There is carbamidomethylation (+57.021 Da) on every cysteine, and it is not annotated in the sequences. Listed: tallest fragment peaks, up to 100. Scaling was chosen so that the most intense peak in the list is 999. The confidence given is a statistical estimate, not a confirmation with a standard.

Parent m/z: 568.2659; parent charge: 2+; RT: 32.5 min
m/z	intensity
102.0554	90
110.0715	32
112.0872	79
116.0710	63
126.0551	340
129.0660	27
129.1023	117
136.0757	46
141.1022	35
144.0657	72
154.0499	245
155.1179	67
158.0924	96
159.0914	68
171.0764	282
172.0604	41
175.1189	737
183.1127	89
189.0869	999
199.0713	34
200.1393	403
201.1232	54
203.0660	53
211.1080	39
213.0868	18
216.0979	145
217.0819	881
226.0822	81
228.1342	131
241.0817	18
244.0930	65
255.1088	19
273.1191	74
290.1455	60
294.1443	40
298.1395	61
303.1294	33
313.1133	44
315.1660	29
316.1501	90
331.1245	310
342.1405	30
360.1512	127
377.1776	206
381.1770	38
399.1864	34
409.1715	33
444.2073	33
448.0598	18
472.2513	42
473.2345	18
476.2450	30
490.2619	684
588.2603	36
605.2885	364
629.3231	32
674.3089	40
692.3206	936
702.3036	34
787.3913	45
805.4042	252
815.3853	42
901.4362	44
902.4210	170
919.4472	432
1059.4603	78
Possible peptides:
1. SENLSDLSDR, 99%
Formula: C44H74N14O21; Matched intensity: 81%; Protein match: Uncharacterized protein (Synpcc7942_2380, Q31KK9); Taxon: Synechococcus elongatus; Residues the ladder does not order: S1-E2
Ion assignments: 102.0554 -> imm E | 112.0872 -> imm R-NH3 | 158.0924 -> y1-NH3 | 175.1189 -> y1 | 183.1127 -> int LS-H2O | 189.0869 -> a2 | 199.0713 -> b2-H2O | 200.1393 -> int NL-CO | 201.1232 -> int LS | 203.0660 -> int SD | 216.0979 -> int EN-CO | 217.0819 -> b2 | 226.0822 -> int EN-H2O | 228.1342 -> int NL | 244.0930 -> int EN | 273.1191 -> y2-NH3 | 290.1455 -> y2 | 294.1443 -> y5-H2O 2+ | 298.1395 -> int LSD-H2O | 303.1294 -> a3 | 313.1133 -> b3-H2O | 315.1660 -> int NLS | 316.1501 -> int LSD | 331.1245 -> b3 | 360.1512 -> y3-NH3 | 377.1776 -> y3 | 444.2073 -> b4 | 472.2513 -> y4-H2O | 473.2345 -> y4-NH3 | 490.2619 -> y4 | 588.2603 -> y5-NH3 | 605.2885 -> y5 | 674.3089 -> y6-H2O | 692.3206 -> y6 | 787.3913 -> y7-H2O | 805.4042 -> y7 | 901.4362 -> y8-H2O | 902.4210 -> y8-NH3 | 919.4472 -> y8

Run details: Sampled organism(s): Synechococcus elongatus PCC 7942 = FACHB-805. Conditions of this sample: strain: PCC 7942; material: isolated thylakoid membranes; genotype: wild type; medium: BG11; treatment: growth light (40 µmol photons m-2 s-1); time: 14 days. Protease for the digest: trypsin. Instrument: Q Exactive.